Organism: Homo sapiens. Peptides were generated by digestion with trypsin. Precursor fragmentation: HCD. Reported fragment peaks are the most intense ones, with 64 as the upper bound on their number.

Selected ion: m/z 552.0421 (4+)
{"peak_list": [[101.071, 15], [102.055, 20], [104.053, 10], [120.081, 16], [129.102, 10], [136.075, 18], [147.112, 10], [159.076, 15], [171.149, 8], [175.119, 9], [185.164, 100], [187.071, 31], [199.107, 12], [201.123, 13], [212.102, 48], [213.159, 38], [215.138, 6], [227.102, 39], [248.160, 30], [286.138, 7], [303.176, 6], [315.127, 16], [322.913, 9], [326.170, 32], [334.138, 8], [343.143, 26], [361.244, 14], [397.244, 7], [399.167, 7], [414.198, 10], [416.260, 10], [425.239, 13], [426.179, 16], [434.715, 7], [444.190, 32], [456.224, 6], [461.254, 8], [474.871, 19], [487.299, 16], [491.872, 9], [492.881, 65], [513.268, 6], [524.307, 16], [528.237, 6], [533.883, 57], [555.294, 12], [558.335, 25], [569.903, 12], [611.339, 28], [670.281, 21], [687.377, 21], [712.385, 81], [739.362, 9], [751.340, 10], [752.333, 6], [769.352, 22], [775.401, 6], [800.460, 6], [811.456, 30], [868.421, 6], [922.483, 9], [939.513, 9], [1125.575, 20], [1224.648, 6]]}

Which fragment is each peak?
147.11 = y1, 248.16 = y2, 361.24 = y3, 524.31 = y4, 611.34 = y5, 712.39 = y6, 811.46 = y7, 939.51 = y8, 1125.58 = y10, 1224.65 = y11, 775.40 = y14 2+, 213.16 = b2, 555.29 = b5, 129.10 = y1-H2O, 922.48 = y8-NH3, 461.25 = y8-H2O 2+, 185.16 = a2, 286.14 = internal-VGE, 315.13 = internal-GEQ, 326.17 = internal-PEV, 343.14 = internal-PNM, 414.20 = internal-VGEQ, 425.24 = internal-PEVV, 444.19 = internal-PNMT, 670.28 = internal-PNMTPE, 101.07 = immonium Q, 102.06 = immonium E, 104.05 = immonium M, 136.08 = immonium Y

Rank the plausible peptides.
1) LVPNMTPEVVGEQVTSYLTK | secure, 99%